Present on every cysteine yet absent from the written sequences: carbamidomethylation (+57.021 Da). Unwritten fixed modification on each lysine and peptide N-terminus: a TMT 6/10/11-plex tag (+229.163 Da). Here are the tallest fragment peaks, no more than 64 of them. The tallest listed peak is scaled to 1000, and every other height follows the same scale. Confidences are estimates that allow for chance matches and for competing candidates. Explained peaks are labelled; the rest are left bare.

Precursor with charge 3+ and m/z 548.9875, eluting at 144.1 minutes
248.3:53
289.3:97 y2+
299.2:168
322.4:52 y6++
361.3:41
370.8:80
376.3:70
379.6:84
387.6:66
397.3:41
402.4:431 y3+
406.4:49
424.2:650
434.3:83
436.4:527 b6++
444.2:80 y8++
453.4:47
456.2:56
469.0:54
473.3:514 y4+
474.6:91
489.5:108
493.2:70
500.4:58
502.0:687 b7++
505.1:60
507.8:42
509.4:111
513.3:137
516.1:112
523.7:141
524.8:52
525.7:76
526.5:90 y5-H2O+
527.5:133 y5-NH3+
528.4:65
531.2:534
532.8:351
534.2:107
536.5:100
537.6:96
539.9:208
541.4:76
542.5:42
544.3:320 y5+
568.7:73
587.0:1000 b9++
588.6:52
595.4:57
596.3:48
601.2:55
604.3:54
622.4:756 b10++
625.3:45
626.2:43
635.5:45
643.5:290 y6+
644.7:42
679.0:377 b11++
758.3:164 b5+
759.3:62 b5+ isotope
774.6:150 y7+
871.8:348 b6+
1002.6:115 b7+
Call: LGWTALMVAAINR, 99%
PTMs: only the fixed ones | Mass error: +1.4 ppm | Cleavages seen: 7 of 12 | Source protein: Mitochondrial disaggregase (CLPB, Q9H078) | Position in protein: 166-178 | Protein's organism: Homo sapiens | Precursor neutral mass: 1643.941 Da | Residues whose order the peaks leave open: L1-A5, N12-R13

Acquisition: Sample source (organism): Homo sapiens. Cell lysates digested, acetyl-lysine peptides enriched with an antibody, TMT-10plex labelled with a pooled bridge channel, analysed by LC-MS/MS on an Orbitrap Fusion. Sample conditions: material: cells; health: high grade serous ovarian cancer; extract: acetyl-lysine peptide enrichment (acetylome); multiplexed conditions: cell line pairs (platinum-sensitive and resistant), carboplatin 8 h, 24 h or vehicle, plus bridge channel. The proteins underwent trypsin digestion. The mass spectrometer used was Orbitrap Fusion, with CID as the fragmentation method. Fragments were measured at unit resolution, so match them within 0.5 m/z.